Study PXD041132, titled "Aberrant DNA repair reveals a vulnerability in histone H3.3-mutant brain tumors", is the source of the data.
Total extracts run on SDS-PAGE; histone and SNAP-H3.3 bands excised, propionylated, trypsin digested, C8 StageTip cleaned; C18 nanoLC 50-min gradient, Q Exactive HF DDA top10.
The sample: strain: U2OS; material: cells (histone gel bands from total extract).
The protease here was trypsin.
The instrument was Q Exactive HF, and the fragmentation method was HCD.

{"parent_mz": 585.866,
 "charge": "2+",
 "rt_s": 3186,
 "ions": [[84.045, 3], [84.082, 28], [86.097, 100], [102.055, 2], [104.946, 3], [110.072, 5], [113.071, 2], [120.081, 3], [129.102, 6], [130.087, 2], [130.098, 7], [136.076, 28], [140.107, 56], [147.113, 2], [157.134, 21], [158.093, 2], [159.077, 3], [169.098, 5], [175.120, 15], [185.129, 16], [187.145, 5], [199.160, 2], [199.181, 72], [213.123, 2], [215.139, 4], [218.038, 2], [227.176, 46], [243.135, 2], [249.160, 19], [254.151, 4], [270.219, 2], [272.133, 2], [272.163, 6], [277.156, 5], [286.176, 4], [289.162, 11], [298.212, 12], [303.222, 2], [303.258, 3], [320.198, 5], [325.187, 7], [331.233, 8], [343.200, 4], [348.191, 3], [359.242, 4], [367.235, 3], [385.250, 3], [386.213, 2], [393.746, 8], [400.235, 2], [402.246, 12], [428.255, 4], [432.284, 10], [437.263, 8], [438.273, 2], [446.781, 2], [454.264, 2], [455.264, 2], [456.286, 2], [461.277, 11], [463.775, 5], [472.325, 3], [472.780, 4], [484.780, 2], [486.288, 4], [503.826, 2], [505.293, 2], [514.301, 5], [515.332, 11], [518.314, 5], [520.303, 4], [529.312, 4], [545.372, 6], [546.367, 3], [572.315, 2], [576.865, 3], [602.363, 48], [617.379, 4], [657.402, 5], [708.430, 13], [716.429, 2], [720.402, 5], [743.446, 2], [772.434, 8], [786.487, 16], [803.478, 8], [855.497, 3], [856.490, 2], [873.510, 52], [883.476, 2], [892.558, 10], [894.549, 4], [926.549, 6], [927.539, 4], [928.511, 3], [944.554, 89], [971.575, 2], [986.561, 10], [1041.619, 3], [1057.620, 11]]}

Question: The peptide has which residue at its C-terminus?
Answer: Arginine, R.

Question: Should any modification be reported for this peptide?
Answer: Yes, it has propionylation on K5.

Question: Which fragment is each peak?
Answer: 175.12 = y1 +R, 289.16 = y2 +N, 402.25 = y3 +L, 515.33 = y4 +L, 602.36 = y5 +S, 786.49 = y6 +K[Propionyl], 393.75 = y6++, 873.51 = y7 +S, 437.26 = y7++, 944.55 = y8 +A, 472.78 = y8++, 227.18 = b2 +LL, 298.21 = b3 +A, 385.25 = b4 +S, 158.09 = y1-NH3, 272.13 = y2-NH3, 855.50 = y7-H2O, 856.49 = y7-NH3, 428.26 = y7-H2O++, 926.55 = y8-H2O, 463.78 = y8-H2O++, 367.24 = b4-H2O, 199.18 = a2, 270.22 = a3, 576.87 = p-H2O++, 157.13 = LA-CO internal, 159.08 = AS internal, 185.13 = LA internal, 254.15 = SK[Propionyl]-H2O internal, 272.16 = SK[Propionyl] internal, 325.19 = ASK[Propionyl]-H2O internal, 343.20 = ASK[Propionyl] internal, 86.10 = immonium L/I

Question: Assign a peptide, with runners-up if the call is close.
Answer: LLASK[Propionyl]SLLNR
Chance of being right: 90%
Next best: none in contention

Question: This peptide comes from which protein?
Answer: Translocon-associated protein subunit beta (SSR2, P43308), residues 23 to 32.

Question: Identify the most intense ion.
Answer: The m/z 86.097 peak is immonium L/I, meaning the immonium ion of leucine or isoleucine.